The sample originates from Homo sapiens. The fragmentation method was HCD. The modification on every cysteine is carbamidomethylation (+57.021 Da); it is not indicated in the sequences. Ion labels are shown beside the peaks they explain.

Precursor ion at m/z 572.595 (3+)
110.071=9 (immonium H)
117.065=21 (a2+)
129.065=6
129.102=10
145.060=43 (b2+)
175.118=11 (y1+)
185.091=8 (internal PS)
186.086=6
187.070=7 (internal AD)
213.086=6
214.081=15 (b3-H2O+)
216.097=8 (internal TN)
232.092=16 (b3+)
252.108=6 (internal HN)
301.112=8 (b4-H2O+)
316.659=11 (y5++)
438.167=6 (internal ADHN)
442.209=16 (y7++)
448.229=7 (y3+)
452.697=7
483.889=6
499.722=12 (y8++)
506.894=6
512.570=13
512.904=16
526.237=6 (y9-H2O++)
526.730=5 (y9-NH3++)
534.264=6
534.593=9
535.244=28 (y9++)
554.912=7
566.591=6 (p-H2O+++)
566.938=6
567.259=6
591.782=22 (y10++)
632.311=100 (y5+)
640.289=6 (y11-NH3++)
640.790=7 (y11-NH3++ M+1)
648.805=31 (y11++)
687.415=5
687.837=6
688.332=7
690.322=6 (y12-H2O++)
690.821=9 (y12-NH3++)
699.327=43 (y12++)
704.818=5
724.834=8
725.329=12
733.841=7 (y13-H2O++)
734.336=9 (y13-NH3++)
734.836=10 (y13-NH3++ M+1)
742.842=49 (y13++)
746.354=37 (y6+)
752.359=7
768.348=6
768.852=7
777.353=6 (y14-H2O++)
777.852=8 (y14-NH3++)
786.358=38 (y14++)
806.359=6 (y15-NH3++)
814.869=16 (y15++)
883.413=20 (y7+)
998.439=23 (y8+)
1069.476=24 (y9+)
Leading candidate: SGSSTNLADHNPSSWR, secure, 99%
Modified residues: none | Molecular formula: C70H106N24O27 | Theoretical neutral mass: 1714.7659 Da | Backbone bonds with an ion: 13 of 15 | Observed mass: 1714.763 Da